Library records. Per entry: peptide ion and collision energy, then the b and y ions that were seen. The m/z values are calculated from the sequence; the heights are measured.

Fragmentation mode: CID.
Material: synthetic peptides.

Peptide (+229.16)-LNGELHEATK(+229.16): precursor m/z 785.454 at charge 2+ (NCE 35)
343.254 227 b1
376.276 726 y1
457.297 182 b2
477.323 363 y2
514.319 818 b3
548.361 999 y3
614.330 136 y9 2+
643.361 818 b4
677.403 500 y4
756.445 726 b5
814.462 636 y5
893.504 409 b6
927.546 590 y6
1022.547 636 b7
1056.589 318 y7
1093.584 318 b8
1113.610 318 y8
1194.632 363 b9
1227.653 318 y9

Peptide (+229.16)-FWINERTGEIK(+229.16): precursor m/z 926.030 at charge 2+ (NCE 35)
376.276 856 y1
377.239 414 b1
388.739 14 y5 2+
466.790 171 y6 2+
489.360 585 y2
563.318 371 b2
588.822 86 b7 2+
617.333 29 b8 2+
618.402 43 y3
644.875 185 y9 2+
675.424 200 y4
676.402 428 b3
681.854 385 b9 2+
738.396 314 b10 2+
776.472 314 y5
790.445 214 b4
919.488 271 b5
932.573 599 y6
1061.615 57 y7
1075.589 200 b6
1175.658 528 y8
1176.636 228 b7
1233.658 71 b8
1288.742 342 y9
1362.700 942 b9
1474.822 913 y10
1475.784 999 b10

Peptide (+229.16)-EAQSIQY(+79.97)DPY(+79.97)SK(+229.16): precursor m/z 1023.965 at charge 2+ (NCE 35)
359.213 50 b1
376.276 50 y1
430.250 40 b2
463.308 80 y2
558.308 100 b3
645.341 70 b4
701.798 20 y8 2+
706.337 40 y3
758.425 100 b5
803.390 999 y4
886.483 90 b6
918.417 90 y5
1129.513 90 b7
1161.447 40 y6
1244.540 669 b8
1402.589 20 y8
1489.621 30 y9
1584.622 30 b10
1688.717 20 y11

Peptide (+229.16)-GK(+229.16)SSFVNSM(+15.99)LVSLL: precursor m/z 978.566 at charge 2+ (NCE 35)
544.370 122 y5
589.850 82 b7 2+
633.366 82 b8 2+
644.450 20 b2
691.406 102 y6
706.884 347 b9 2+
731.482 347 b3
763.426 612 b10 2+
812.960 999 b11 2+
818.514 20 b4
856.476 714 b12 2+
892.481 20 y8
913.018 224 b13 2+
965.582 41 b5
1064.651 82 b6
1178.693 41 b7
1265.725 41 b8
1412.761 20 b9

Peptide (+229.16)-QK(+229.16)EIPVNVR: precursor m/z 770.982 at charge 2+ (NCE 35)
274.187 46 y2
358.229 139 b1
388.230 116 y3
479.310 349 b4 2+
527.837 93 b5 2+
577.371 163 b6 2+
584.352 581 y5
592.372 929 y8 2+
634.392 929 b7 2+
683.927 441 b8 2+
697.436 720 y6
715.487 302 b2
826.478 186 y7
844.529 999 b3
957.613 627 b4
1054.666 46 b5
1153.734 163 b6
1183.736 906 y8
1267.777 116 b7
1366.846 232 b8

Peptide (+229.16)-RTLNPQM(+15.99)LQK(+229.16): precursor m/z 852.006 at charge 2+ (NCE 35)
376.276 180 y1
386.271 60 b1
487.319 30 b2
504.334 80 y2
600.403 60 b3
617.418 110 y3
664.371 50 b9 2+
714.446 270 b4
764.454 70 y4
811.499 999 b5
939.557 60 b6
989.565 140 y6
1086.593 50 b7
1103.608 40 y7
1199.677 50 b8
1216.692 20 y8
1317.740 40 y9
1327.735 110 b9

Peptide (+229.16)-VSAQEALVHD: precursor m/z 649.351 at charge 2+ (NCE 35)
271.104 360 y2
329.239 30 b1
370.172 110 y3
416.271 20 b2
483.256 40 y4
487.308 40 b3
554.293 70 y5
582.832 350 b9 2+
615.366 50 b4
744.409 140 b5
811.394 10 y7
815.446 250 b6
928.530 470 b7
969.464 30 y9
1027.599 999 b8

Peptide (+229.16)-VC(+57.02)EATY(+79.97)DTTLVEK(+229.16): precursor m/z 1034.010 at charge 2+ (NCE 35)
329.239 150 b1
376.276 380 y1
489.269 170 b2
505.318 519 y2
604.387 340 y3
618.312 569 b3
689.349 290 b4
717.471 260 y4
789.879 10 y11 2+
790.397 150 b5
818.518 170 y5
869.894 40 y12 2+
919.566 999 y6
1148.453 769 b7
1249.501 60 b8
1277.623 100 y8
1350.549 30 b9
1378.670 250 y9
1449.708 350 y10
1463.633 80 b10
1562.701 250 b11
1578.750 20 y11
1691.744 220 b12
1738.781 40 y12

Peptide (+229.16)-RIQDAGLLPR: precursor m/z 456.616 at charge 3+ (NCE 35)
175.119 120 y1
193.639 30 b1 2+
249.674 20 y4 2+
272.172 90 y2
314.211 70 b3 2+
371.724 999 b4 2+
385.256 110 y3
386.271 70 b1
407.243 40 b5 2+
435.753 140 b6 2+
491.788 10 y9 2+
492.295 300 b7 2+
498.340 60 y4
499.355 60 b2
548.837 490 b8 2+
555.361 230 y5
597.364 60 b9 2+
626.398 360 y6
627.414 200 b3
741.425 50 y7
742.441 30 b4
870.500 10 b6
982.568 10 y9
983.584 40 b7

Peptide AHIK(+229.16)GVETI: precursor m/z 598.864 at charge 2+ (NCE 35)
209.103 110 b2
233.150 20 y2
322.187 110 b3
340.226 40 b4 2+
362.192 70 y3
368.737 70 b5 2+
418.271 599 b6 2+
438.274 10 y6 2+
461.261 30 y4
482.793 969 b7 2+
494.816 30 y7 2+
518.282 50 y5
533.316 999 b8 2+
563.345 150 y8 2+
679.445 190 b4
736.467 40 b5
835.535 150 b6
875.540 180 y6
964.578 30 b7
988.624 200 y7

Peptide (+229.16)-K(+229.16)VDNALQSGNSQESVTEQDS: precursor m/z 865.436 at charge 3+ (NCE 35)
343.752 20 b2 2+
349.135 40 y3
401.265 30 b3 2+
458.287 30 b4 2+
478.178 10 y4
493.805 50 b5 2+
550.347 100 b6 2+
579.226 120 y5
614.377 310 b7 2+
657.893 80 b8 2+
678.294 20 y6
686.497 40 b2
743.425 200 b10 2+
765.326 70 y7
786.941 90 b11 2+
801.523 20 b3
850.970 100 b12 2+
894.369 30 y8
915.566 330 b4
959.008 110 b14 2+
1008.542 999 b15 2+
1022.427 20 y9
1059.066 230 b16 2+
1099.688 10 b6
1109.459 40 y10
1123.587 380 b17 2+
1187.616 40 b18 2+
1280.524 20 y12
1367.556 50 y13
1495.614 20 y14
1572.875 10 b11

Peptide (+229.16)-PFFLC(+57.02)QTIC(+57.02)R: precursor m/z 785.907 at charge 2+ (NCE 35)
335.150 77 y2
448.234 154 y3
474.291 538 b2
549.281 192 y4
621.360 999 b3
622.799 346 y9 2+
734.444 999 b4
837.371 692 y6
894.474 384 b5
950.455 653 y7
1022.533 346 b6
1097.523 730 y8
1123.581 500 b7
1236.665 269 b8
1244.591 307 y9
1396.695 269 b9